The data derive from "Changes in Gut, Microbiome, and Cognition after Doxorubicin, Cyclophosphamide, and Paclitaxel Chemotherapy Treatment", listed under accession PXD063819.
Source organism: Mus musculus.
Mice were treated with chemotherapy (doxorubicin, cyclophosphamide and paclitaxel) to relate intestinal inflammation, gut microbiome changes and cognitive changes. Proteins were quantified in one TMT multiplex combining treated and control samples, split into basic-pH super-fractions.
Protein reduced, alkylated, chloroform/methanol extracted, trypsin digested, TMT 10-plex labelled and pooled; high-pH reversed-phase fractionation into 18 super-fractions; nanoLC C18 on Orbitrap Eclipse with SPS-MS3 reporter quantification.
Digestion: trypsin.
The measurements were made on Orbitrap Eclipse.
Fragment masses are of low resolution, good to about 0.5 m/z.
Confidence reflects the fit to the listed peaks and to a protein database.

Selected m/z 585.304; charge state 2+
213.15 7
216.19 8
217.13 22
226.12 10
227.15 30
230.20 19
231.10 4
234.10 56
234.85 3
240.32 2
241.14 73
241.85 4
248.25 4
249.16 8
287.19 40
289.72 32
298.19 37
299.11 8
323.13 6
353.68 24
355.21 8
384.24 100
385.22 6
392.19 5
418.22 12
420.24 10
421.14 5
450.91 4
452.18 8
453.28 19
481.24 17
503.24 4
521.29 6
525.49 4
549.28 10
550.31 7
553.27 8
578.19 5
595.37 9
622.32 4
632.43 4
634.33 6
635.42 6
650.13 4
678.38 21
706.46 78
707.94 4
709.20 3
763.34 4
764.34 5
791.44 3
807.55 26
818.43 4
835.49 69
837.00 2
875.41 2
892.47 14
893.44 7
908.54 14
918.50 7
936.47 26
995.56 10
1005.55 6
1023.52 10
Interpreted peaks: 216.19 y2-H2O; 217.13 y2-NH3; 234.10 y2; 287.19 b1; 384.24 b2; 385.22 b2 13C; 453.28 a3; 481.24 b3; 578.19 b4; 678.38 a5; 706.46 b5; 818.43 b6-NH3; 835.49 b6; 908.54 a7; 918.50 b7-H2O; 936.47 b7; 995.56 a8; 1005.55 b8-H2O; 1023.52 b8
Proposed peptide: [+229.1629]-GPPPQETSQ, 99%
Bond coverage: 8 of 8
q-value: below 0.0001
Species: Mus musculus
Observed mass: 1168.593 Da
Order not fixed by the main ion series: none